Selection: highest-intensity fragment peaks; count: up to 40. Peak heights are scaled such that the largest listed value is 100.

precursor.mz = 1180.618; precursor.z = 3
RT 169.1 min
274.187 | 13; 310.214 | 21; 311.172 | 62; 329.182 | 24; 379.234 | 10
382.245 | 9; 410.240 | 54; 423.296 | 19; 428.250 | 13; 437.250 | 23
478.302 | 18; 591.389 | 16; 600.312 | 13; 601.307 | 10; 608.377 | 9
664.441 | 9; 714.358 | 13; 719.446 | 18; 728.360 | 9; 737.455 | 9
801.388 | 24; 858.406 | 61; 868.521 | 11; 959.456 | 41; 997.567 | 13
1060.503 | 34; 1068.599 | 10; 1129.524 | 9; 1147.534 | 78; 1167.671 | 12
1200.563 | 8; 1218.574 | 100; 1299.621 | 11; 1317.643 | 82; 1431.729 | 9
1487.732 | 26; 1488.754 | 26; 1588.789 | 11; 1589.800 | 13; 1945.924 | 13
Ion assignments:
274.19: y2
437.25: y3
600.31: y4
714.36: y5
801.39: y6
858.41: y7
959.46: y8
1060.50: y9
1147.53: y10
1218.57: y11
1317.64: y12
1588.79: y15
1945.92: y18
329.18: b3
428.25: b4
737.46: b7
1129.52: y10-18
1200.56: y11-18
1299.62: y12-18
311.17: b3-18
410.24: b4-18
719.45: b7-18
310.21: VPL internal
423.30: PLVI internal
608.38: PLVIGQ internal
1589.80: y15 iso1
Hits:
1. IQSVPLVIGQFLEAVDQNTGIVASTTGSNYYVR (confidence 0.99)
PTMs: none
Calculated mass: 3538.8308 Da
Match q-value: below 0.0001
Residues whose order the peaks leave open: I1-S3, P5-V7, I8-V15, D16-N18, T19-I21, V32-R33

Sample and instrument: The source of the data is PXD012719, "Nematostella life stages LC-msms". Taxon: Nematostella vectensis. Protease for the digest: trypsin. Setup: Q Exactive, HCD.